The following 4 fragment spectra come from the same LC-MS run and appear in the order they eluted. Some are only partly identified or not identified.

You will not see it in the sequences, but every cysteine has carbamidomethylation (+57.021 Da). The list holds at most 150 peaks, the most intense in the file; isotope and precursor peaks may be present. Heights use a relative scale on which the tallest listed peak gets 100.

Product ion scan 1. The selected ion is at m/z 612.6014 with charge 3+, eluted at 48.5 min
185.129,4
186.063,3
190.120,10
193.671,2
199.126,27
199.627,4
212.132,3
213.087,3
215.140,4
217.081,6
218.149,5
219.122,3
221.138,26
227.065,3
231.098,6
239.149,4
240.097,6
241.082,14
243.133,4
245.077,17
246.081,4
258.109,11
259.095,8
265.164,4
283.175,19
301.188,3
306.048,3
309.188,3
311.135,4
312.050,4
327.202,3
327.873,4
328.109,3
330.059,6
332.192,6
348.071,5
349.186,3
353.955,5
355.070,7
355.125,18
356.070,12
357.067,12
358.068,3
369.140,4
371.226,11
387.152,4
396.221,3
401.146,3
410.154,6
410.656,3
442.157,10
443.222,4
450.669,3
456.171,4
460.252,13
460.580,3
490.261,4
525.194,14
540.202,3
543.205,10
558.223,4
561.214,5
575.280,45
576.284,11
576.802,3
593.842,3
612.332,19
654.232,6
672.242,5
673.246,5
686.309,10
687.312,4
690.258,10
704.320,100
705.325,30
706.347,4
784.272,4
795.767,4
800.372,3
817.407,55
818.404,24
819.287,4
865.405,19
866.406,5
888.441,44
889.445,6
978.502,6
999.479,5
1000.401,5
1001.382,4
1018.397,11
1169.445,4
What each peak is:
- 218.149: y2
- 332.192: y3
- 460.252: y4
- 575.280: y5
- 704.320: y6
- 817.407: y7
- 888.441: y8
- 259.095: b2
- 561.214: b5
- 690.258: b6
- 1018.397: b9
- 443.222: y4-17
- 686.309: y6-18
- 800.372: y7-17
- 999.479: y9-17
- 241.082: b2-18
- 355.125: b3-18
- 442.157: b4-18
- 543.205: b5-18
- 672.242: b6-18
- 231.098: a2
- 185.129: AL internal
- 215.140: LE-28 internal
- 217.081: ED-28 internal
- 227.065: ED-18 internal
- 240.097: EQ-18 internal
- 243.133: LE internal
- 245.077: ED internal
- 258.109: EQ internal
- 369.140: EEQ-18 internal
- 387.152: EEQ internal
- 246.081: ED internal+i
- 576.284: y5+i
- 673.246: b6-18+i
- 687.312: y6-18+i
- 705.325: y6+i
- 818.404: y7+i
- 889.445: y8+i
Hits:
1) EENSTEEQALEDQNAK at M+1 | 85%
Chemical formula: C72H115N21O35; Residues whose order the peaks leave open: N3-T5, E7-Q8, A15-K16

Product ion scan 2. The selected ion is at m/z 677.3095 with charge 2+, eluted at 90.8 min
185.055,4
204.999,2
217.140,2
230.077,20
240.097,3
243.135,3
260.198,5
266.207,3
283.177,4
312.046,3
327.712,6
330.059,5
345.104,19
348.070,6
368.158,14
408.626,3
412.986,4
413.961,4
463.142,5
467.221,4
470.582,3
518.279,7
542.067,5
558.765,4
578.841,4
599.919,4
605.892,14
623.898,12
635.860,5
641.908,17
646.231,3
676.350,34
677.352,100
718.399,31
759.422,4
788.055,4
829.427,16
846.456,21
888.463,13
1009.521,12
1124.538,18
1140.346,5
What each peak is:
- 260.198: y2
- 518.279: y4
- 718.399: y6
- 846.456: y7
- 1009.521: y8
- 1124.538: y9
- 230.077: b2
- 345.104: b3
- 829.427: y7-17
- 243.135: IE internal
Hits:
1) NN[Deamidated]DYQSIEELK | 55%
2) N[Deamidated]NDYQSIEELK | 40%
The fragments leave the site open.

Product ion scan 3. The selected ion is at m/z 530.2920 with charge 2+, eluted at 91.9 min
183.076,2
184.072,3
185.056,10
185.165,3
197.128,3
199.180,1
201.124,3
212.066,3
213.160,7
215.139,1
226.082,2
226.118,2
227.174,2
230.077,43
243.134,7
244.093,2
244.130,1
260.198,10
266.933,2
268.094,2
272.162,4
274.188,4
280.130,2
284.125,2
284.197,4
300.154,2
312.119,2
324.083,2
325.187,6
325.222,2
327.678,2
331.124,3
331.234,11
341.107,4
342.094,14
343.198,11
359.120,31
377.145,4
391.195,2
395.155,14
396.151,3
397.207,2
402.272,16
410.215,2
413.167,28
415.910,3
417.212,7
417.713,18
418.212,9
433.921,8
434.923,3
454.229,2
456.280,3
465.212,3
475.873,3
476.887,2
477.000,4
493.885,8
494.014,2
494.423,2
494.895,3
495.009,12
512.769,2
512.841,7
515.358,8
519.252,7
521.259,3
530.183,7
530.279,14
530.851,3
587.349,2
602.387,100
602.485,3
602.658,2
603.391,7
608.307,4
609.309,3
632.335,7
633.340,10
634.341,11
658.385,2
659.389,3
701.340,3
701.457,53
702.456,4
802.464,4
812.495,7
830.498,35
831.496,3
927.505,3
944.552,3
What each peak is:
- 260.198: y2
- 331.234: y3
- 402.272: y4
- 515.358: y5
- 602.387: y6
- 701.457: y7
- 830.498: y8
- 230.077: b2
- 359.120: b3
- 812.495: y8-18
- 212.066: b2-18
- 341.107: b3-18
- 342.094: b3-17
- 331.124: a3
- 201.124: SL internal
- 226.082: NE-18 internal
- 244.093: NE internal
- 272.162: SLA internal
- 343.198: SLAA internal
- 603.391: y6+i
- 702.456: y7+i
- 831.496: y8+i
Hits:
1) N[Deamidated]NEVSLAALK | 75%
2) NN[Deamidated]EVSLAALK | 25%
The fragments leave the site open.

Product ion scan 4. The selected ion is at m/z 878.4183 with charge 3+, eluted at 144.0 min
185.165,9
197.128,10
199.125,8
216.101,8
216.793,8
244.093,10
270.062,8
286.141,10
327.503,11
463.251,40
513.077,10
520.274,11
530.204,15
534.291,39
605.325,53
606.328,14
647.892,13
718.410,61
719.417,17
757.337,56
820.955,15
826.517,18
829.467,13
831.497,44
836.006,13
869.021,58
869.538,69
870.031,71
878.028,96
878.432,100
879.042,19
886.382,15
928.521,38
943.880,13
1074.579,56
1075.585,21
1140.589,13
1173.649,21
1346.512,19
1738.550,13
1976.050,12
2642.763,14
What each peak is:
- 463.251: y4
- 534.291: y5
- 605.325: y6
- 718.410: y7
- 831.497: y8
- 1074.579: y10
- 1173.649: y11
- 530.204: b5
- 757.337: b7
- 886.382: b8
- 1346.512: b12
- 286.141: a3
- 244.093: NE internal
- 606.328: y6+i
- 719.417: y7+i
- 1075.585: y10+i
Hits:
1) TDPSEQVEGNCEIVNELIAASTQK at M+1 | 65%
2) TDPSEQVEGN[Deamidated]CEIVNELIAASTQK | 25%
Deamidation and a 13C precursor both add about 1 Da.

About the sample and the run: The sample was prepared from Homo sapiens. Sample details: run type: fraction series; material: cell lysate tryptic digest; method: 2D SCX-RP UHPLC-MS/MS, long gradients; fraction: SCX 5 mM salt step. Digestion: trypsin. Fragmentation: HCD.